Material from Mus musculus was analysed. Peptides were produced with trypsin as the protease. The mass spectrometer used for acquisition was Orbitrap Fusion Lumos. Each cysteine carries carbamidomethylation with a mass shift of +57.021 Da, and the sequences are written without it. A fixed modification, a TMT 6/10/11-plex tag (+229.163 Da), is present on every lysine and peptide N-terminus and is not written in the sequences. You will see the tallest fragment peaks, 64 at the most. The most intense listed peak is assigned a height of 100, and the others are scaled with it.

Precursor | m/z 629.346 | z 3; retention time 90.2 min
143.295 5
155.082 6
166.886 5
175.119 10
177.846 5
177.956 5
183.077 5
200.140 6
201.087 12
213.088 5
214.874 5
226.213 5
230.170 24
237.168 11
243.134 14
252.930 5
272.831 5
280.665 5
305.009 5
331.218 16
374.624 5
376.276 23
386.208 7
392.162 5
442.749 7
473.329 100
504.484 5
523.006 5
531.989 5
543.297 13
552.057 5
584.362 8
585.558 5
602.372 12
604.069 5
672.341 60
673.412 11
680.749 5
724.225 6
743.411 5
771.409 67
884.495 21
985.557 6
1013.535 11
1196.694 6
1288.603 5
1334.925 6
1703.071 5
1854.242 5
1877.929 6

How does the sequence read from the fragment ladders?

The precursor at m/z 629.346 with charge 3+ has a neutral mass of 1885.016 Da.

y ions read from the C-terminal end; the starting point is water plus a proton (19.018):
y1 376.276: +357.258 = K(+229.16)
y2 473.329: +97.053 = P
y3 602.372: +129.043 = E
y4 673.412: +71.040 = A
From the final y ion to the whole peptide (MH+): 1212.61 = a gap, not read here

b ions in order from the N-terminus, measured from a proton (1.007):
b1 331.218: +330.211 = T with the terminal +229.16
b3 543.297: +212.079 = maybe D + P; order not shown
b4 672.341: +129.044 = E
b5 771.409: +99.068 = V
b6 884.495: +113.086 = L/I
b7 1013.535: +129.040 = E

From b 1013.535, y 673.412 and the neutral mass: 200.08 = maybe A + E; order not shown

Result: T<gap 212.079>EVLE<gap 200.08>AEPK, incomplete where a mass is shown. Any L could be I.

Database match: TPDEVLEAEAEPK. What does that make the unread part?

212.079 Da is PD, whose residues add up to 212.080.
200.08 Da is AE, whose residues add up to 200.080.
Peptide mass: 1885.009 Da (calculated).

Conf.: almost certain
Peak labels: 376.276 = y1, 473.329 = y2, 237.168 = y2(2+), 602.372 = y3, 673.412 = y4, 331.218 = b1, 543.297 = b3, 672.341 = b4, 771.409 = b5, 884.495 = b6, 1013.535 = b7, 584.362 = y3-18, 743.411 = a5, 183.077 = int. EA-18, 201.087 = int. EA, 213.088 = int. PD, 243.134 = int. LE, 230.170 = cleaved tag